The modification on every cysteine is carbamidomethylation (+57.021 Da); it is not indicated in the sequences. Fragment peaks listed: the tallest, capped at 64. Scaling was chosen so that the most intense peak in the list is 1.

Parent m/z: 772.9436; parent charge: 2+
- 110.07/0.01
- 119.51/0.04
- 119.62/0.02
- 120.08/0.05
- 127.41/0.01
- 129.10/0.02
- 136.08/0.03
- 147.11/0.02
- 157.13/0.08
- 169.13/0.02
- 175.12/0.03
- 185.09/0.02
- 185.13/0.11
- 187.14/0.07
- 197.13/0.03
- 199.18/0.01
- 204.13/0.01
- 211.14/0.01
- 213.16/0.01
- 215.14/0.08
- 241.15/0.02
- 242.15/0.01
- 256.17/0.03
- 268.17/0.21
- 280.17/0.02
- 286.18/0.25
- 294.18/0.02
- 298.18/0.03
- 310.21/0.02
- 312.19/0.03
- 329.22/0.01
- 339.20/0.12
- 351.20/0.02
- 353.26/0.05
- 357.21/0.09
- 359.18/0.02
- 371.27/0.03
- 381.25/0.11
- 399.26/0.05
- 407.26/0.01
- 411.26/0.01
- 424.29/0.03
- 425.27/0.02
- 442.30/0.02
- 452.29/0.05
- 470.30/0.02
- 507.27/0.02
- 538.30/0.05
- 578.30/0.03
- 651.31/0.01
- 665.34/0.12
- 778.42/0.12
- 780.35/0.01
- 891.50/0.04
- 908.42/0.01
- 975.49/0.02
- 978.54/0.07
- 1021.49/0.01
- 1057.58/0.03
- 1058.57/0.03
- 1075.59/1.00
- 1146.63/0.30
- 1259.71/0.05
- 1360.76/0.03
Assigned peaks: 175.12 -> y1, 507.27 -> y4, 578.30 -> y5, 665.34 -> y6, 778.42 -> y7, 891.50 -> y8, 978.54 -> y9, 1075.59 -> y10, 538.30 -> y10^2, 1146.63 -> y11, 1259.71 -> y12, 1360.76 -> y13, 185.13 -> b2, 286.18 -> b3, 399.26 -> b4, 470.30 -> b5, 1057.58 -> y10-H2O, 1058.57 -> y10-NH3, 268.17 -> b3-H2O, 381.25 -> b4-H2O, 452.29 -> b5-H2O, 157.13 -> a2, 371.27 -> a4, 442.30 -> a5, 185.09 -> internal PS, 187.14 -> internal LT-CO, 197.13 -> internal LT-H2O, 215.14 -> internal LT, 280.17 -> internal PSI-H2O, 298.18 -> internal PSI, 411.26 -> internal PSIL, 120.08 -> immonium F
First choice: ALTIAPSILSANFAR (confidence 99%)
Mods: none | Molecular formula: C70H117N19O20 | Mass error: +0.3 ppm | Explained intensity: 81% | Bond coverage: 11 of 14 | Source protein: Ribulose-phosphate 3-epimerase (rpe, A0A857DIW6) | Protein positions: 2-16 | Protein's organism: Dehalobacter restrictus | Order not shown by the fragments: A1-L2, N12-A14
Likely also present: VMQVIEEAGGAIVLQESCSGIK [z=3] - 147.11 -> y1, 359.18 -> b3, 651.31 -> y6, 780.35 -> y7, 908.42 -> y8, 1021.49 -> y9

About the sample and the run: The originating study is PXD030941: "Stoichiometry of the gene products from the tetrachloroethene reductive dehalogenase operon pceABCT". The biological material was derived from Dehalobacter restrictus. The sample was digested using trypsin. Instrument: Orbitrap Exploris 480; fragmentation: HCD.